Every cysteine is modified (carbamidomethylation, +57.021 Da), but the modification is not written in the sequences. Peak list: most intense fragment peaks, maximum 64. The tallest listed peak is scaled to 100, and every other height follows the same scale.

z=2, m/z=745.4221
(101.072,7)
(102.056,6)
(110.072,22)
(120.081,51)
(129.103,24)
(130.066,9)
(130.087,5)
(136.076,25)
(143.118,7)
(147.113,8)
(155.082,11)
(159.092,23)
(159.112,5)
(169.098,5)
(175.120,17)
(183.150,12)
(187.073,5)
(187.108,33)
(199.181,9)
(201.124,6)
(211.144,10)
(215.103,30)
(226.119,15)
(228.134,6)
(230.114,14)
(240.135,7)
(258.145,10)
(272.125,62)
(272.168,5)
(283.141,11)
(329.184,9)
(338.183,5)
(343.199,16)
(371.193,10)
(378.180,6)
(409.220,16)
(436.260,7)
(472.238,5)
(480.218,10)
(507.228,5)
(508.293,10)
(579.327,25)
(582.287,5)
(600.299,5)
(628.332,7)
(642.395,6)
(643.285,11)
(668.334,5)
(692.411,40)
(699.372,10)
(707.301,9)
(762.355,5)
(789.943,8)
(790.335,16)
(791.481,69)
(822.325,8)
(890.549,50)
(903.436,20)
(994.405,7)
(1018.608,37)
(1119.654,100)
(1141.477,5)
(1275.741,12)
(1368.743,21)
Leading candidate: DVGVTQVVLAVAYR [99%]
Modified residues: none; Formula: C67H112N18O20; Calculated monoisotopic mass: 1488.8300 Da; Precursor mass error: -0.3 ppm; Matched intensity: 61%; Cleavages seen: 12 of 13; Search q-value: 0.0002; Source protein: mannose-1-phosphate guanylyltransferase (Tb08.26N11.540, Q581X7); Residues: 43-56
Assigned peaks:
| m/z | ion |
|---|---|
| 101.072 | immonium Q |
| 136.076 | immonium Y |
| 175.120 | y1+ |
| 187.108 | a2+ |
| 201.124 | internal VT |
| 215.103 | b2+ |
| 228.134 | internal QV |
| 230.114 | internal TQ |
| 240.135 | internal GVT-H2O |
| 258.145 | internal GVT |
| 272.125 | b3+ |
| 329.184 | internal VTQ |
| 338.183 | y2+ |
| 343.199 | a4+ |
| 371.193 | b4+ |
| 409.220 | y3+ |
| 472.238 | b5+ |
| 508.293 | y4+ |
| 579.327 | y5+ |
| 582.287 | b6-H2O+ |
| 600.299 | b6+ |
| 692.411 | y6+ |
| 699.372 | b7+ |
| 791.481 | y7+ |
| 890.549 | y8+ |
| 1018.608 | y9+ |
| 1119.654 | y10+ |
| 1275.741 | y12+ |

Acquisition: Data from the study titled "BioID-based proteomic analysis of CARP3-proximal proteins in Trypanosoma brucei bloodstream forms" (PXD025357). This one is from Trypanosoma brucei. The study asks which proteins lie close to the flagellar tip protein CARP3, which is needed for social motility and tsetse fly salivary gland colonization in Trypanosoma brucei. Recorded for this sample: material: cells; time: bloodstream form. Digestion was done with trypsin. What were the spectra measured on? Q Exactive. Fragments with a clear isotope pattern were recalculated as singly charged ions.